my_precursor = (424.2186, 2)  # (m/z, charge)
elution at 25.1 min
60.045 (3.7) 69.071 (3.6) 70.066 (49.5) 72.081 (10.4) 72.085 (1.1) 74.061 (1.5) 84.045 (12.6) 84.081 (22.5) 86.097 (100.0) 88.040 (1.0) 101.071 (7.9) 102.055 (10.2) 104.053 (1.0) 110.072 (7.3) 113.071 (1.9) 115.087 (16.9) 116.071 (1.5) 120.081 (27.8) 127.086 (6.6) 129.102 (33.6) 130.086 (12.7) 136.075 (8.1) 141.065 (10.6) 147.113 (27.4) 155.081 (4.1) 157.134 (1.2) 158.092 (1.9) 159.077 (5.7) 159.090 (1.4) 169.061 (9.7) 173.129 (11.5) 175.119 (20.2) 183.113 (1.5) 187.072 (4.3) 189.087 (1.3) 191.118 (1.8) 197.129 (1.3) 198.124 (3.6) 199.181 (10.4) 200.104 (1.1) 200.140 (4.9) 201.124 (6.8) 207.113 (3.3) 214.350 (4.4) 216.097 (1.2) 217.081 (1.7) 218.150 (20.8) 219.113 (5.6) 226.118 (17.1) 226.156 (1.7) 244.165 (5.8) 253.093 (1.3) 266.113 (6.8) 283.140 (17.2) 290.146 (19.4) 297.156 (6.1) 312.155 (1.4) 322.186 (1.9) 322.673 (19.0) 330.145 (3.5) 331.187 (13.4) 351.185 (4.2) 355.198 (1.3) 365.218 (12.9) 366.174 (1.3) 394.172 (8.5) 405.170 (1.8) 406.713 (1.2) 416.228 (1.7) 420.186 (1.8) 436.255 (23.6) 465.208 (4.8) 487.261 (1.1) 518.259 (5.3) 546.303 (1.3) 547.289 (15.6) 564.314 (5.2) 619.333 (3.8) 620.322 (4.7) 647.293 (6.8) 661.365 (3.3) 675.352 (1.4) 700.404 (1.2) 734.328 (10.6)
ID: EGPQAFAK
Posterior probability: 99%
PTMs: none | Formula: C38H58N10O12 | Precursor mass error: -1.1 ppm | Explained intensity: 53% | Bond coverage: 6 of 7 | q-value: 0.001 | Protein match: Pyruvate carboxylase (DPMN_097245, A0A9D4LCL5) | Position in protein: 568-575 | Taxon: Dreissena polymorpha
Interpreted peaks: imm(P) at 70.066, imm(E-H2O) at 84.045, imm(K-NH3) at 84.081, imm(Q) at 101.071, a1 at 102.055, imm(F) at 120.081, y1-H2O at 129.102, y1-NH3 at 130.086, y1 at 147.113, a2 at 159.077, b2-H2O at 169.061, b2 at 187.072, y2-H2O at 200.140, y2-NH3 at 201.124, y2 at 218.150, b3-H2O at 266.113, internal-GPQ at 283.140, internal-PQA at 297.156, y6-NH3(2+) at 322.673, y6(2+) at 331.187, y7-NH3(2+) at 351.185, y3 at 365.218, b4-H2O at 394.172, y4 at 436.255, b5-H2O at 465.208, y5-NH3 at 547.289, y5 at 564.314, y6 at 661.365

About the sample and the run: Species sampled: Dreissena polymorpha. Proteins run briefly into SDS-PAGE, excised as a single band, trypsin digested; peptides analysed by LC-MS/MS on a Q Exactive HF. Proteins were subjected to digestion with trypsin.